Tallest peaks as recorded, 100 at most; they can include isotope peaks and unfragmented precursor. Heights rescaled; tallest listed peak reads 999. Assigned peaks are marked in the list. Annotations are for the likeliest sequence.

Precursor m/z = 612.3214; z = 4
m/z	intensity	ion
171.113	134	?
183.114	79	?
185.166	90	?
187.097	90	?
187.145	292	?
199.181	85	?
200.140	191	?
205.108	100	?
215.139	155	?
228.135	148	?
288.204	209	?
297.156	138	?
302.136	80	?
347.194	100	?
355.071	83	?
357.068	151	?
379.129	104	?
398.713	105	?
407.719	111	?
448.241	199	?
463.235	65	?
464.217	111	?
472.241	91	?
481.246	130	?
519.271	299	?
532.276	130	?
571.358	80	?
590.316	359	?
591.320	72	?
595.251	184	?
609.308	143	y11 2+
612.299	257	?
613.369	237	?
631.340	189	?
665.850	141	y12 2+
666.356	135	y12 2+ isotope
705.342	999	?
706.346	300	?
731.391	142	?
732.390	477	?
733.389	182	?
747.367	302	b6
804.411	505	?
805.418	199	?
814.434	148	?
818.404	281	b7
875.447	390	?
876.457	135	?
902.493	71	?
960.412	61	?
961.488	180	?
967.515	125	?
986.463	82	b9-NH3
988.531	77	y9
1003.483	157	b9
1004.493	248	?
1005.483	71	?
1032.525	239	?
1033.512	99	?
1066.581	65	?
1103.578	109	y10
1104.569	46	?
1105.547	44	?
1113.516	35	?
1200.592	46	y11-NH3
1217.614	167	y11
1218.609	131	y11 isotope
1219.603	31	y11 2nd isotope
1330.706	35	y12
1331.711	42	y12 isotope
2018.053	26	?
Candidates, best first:
1. KENFLDAANLINDDSGLNNLKK | uncertain
2. KENFLDAANLLNDDSGLNNLKK | uncertain
Neutral mass: 2445.256 Da
Likely also present: TLKGETTTEAVDAATAEK [z=3] - b2 215.139, y3 347.194, y4 448.241, y6 590.316, y7 705.342, b7 731.391, y8 804.411, y9 875.447, b9 961.488, y10 1004.493, b10 1032.525

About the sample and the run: The biological source of the sample is Plasmodium falciparum 3D7. Sample details: strain: 3D7. The protease here was trypsin. The fragmentation method was HCD, and the measurements were made on Q Exactive HF-X.